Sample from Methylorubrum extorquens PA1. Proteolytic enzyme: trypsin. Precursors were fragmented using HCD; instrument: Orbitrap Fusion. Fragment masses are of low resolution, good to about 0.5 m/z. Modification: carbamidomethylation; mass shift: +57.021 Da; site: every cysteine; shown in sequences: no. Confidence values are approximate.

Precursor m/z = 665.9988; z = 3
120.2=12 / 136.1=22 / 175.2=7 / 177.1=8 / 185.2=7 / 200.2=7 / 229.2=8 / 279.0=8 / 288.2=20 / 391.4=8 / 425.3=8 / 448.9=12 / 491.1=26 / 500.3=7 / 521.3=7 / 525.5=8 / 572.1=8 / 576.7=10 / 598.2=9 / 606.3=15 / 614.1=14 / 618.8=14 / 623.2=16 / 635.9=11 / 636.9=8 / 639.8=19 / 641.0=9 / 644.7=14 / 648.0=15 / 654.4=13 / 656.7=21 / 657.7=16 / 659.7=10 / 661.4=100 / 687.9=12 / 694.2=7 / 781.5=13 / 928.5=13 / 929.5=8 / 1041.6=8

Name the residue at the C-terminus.
It is arginine (R).

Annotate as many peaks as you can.
y1 +R 175.2
y2 +L 288.2
y4 +PD 500.3
y6 +GH 694.2
y7 +S 781.5
y7 2+ 391.4
y8 +F 928.5
y9 +L 1041.6
y9 2+ 521.3
y11 2+ +GI 606.3
y12 2+ +Y 687.9
y16 3+ 623.2
immonium F 120.2
immonium Y 136.1
y8 isotope 929.5

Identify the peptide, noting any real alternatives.
1. ETYDLYGILFSGHPDLR: 0.99